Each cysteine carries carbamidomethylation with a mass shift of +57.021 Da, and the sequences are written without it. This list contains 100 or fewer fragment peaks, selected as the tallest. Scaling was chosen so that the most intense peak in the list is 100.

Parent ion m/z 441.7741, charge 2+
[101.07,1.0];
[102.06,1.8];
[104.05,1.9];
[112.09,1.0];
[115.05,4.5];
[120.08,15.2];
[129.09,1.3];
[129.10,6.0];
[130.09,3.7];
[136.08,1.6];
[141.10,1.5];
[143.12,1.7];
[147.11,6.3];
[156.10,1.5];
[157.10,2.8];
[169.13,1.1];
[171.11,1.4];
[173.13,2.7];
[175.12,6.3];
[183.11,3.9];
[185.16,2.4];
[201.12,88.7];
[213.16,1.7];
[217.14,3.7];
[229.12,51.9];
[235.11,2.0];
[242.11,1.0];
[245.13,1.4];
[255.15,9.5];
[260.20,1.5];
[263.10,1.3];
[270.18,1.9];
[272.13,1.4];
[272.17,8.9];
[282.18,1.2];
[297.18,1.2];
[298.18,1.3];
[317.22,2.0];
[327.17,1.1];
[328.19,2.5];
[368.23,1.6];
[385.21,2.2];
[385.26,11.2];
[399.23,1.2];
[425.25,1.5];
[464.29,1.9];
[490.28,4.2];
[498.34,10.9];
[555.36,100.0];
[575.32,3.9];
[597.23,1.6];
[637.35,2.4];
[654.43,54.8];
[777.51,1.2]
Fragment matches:
175.12	y1+ +R
272.17	y2+ +P
385.26	y3+ +L
498.34	y4+ +I
555.36	y5+ +G
654.43	y6+ +V
229.12	b2+ +EV
328.19	b3+ +V
385.21	b4+ +G
255.15	y2-NH3+
368.23	y3-NH3+
102.06	a1+
201.12	a2+
129.10	internal VG-CO
143.12	internal GI-CO
157.10	internal VG
171.11	internal GI
270.18	internal VGI
112.09	R-NH3 immonium
Candidate peptides:
1) EVVGILPR | 55%
2) DLVGLLPR | 35%

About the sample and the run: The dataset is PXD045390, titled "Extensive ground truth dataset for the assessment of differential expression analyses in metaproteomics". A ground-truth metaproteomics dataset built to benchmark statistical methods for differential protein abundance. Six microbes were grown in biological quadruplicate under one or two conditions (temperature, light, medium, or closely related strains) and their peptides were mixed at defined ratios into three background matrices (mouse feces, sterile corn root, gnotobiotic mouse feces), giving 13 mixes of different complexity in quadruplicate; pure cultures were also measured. Protease: trypsin. Peptides were fragmented with HCD and the spectra were recorded on Orbitrap Exploris 480.